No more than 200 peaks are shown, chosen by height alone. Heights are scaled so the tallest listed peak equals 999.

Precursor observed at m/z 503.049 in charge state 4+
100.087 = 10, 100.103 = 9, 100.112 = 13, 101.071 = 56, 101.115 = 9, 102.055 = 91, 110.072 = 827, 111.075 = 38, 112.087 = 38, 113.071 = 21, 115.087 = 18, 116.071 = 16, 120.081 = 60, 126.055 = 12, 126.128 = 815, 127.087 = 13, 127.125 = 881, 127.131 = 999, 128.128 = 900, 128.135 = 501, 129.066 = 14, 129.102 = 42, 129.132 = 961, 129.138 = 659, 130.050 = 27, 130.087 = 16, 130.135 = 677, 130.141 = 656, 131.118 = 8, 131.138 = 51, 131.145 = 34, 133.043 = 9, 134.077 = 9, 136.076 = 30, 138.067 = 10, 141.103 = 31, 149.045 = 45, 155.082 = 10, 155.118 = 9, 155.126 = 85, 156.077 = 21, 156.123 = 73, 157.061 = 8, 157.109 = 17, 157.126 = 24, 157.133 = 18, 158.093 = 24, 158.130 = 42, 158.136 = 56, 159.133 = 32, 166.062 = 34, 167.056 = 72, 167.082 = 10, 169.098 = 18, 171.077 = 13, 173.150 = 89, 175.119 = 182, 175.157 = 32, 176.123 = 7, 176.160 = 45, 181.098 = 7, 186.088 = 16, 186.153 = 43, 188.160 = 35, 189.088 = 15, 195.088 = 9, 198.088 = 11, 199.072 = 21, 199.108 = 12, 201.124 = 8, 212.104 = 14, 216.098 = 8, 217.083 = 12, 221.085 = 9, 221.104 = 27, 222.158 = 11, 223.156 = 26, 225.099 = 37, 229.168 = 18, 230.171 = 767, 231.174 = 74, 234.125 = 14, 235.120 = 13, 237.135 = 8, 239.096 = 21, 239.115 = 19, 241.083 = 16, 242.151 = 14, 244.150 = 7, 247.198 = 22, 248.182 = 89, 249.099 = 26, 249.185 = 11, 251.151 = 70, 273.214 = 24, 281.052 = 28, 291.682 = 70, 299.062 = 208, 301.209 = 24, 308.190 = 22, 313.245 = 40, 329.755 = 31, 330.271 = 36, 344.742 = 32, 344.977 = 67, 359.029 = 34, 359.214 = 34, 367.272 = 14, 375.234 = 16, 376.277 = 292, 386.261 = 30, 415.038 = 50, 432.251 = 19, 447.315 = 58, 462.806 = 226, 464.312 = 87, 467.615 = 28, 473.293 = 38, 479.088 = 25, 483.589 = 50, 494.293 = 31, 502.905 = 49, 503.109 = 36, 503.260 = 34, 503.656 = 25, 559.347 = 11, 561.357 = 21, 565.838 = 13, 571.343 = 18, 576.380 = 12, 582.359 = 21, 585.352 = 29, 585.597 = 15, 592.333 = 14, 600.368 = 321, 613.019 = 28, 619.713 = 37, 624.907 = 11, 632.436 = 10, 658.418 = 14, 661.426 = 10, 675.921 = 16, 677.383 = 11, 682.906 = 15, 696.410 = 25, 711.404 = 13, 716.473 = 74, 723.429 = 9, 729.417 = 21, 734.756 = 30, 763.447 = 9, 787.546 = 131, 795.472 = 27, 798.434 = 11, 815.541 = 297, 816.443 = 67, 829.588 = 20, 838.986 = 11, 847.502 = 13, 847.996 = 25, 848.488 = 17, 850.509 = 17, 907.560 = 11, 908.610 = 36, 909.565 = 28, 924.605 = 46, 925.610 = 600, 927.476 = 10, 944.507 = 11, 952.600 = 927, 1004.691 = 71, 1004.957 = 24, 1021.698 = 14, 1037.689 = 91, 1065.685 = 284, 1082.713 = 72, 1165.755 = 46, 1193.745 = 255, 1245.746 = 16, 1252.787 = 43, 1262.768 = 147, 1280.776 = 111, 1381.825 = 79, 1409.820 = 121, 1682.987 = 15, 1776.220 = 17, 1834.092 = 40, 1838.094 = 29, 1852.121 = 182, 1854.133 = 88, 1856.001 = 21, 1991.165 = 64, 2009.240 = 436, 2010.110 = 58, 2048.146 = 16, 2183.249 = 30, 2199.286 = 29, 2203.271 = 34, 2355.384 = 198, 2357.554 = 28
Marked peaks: 376.277 = y1 +K[TMT6plex], 600.368 = y3 +HS, 729.417 = y4 +E, 816.443 = y5 +S, 944.507 = y6 +Q, 359.214 = b1 +[TMT6plex]-E, 716.473 = b2 +K[TMT6plex], 815.541 = b3 +V, 952.600 = b4 +H, 1065.685 = b5 +L, 1193.745 = b6 +Q, 1280.776 = b7 +S, 1409.820 = b8 +E, 582.359 = y3-H2O, 291.682 = y3-H2O++, 711.404 = y4-H2O, 798.434 = y5-H2O, 927.476 = y6-NH3, 1262.768 = b7-H2O, 696.410 = b8-H2O++, 787.546 = a3, 924.605 = a4, 1037.689 = a5, 1165.755 = a6, 1252.787 = a7, 1381.825 = a8, 189.088 = internal SE-CO, 198.088 = internal QS-H2O, 199.072 = internal SE-H2O, 216.098 = internal QS, 217.083 = internal SE, 223.156 = internal HL-CO, 225.099 = internal HS, 237.135 = internal VH, 242.151 = internal LQ, 251.151 = internal HL, 101.071 = imm(Q), 102.055 = imm(E), 110.072 = imm(H), 230.171 = intact tag, 126.128 = reporter ion, 127.125 = reporter ion, 127.131 = reporter ion, 128.128 = reporter ion, 128.135 = reporter ion, 129.132 = reporter ion, 129.138 = reporter ion, 130.135 = reporter ion, 130.141 = reporter ion, 131.138 = reporter ion, 131.145 = reporter ion, 111.075 = imm(H) isotope, 231.174 = intact tag isotope
Proposed peptide: [TMT6plex]-EK[TMT6plex]VHLQSEHSK[TMT6plex]
Reliability: secure, 99%
PTMs: a TMT 6/10/11-plex tag on the N-terminus, a TMT 6/10/11-plex tag on K2 and a TMT 6/10/11-plex tag on K11; Monoisotopic mass: 2008.1674 Da; Intensity explained: 69%; Cleavages seen: 9 of 10; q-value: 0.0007; Source protein: Gamma-taxilin (TXLNG, Q9NUQ3); Protein's organism: Homo sapiens; Measured neutral mass: 2008.167 Da

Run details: Sample origin: Homo sapiens. The digest was prepared with trypsin. Mass spectrometer: Q Exactive HF-X. Peaks come from MaxQuant's processed lists, in which most multiply charged fragments are given as 1+.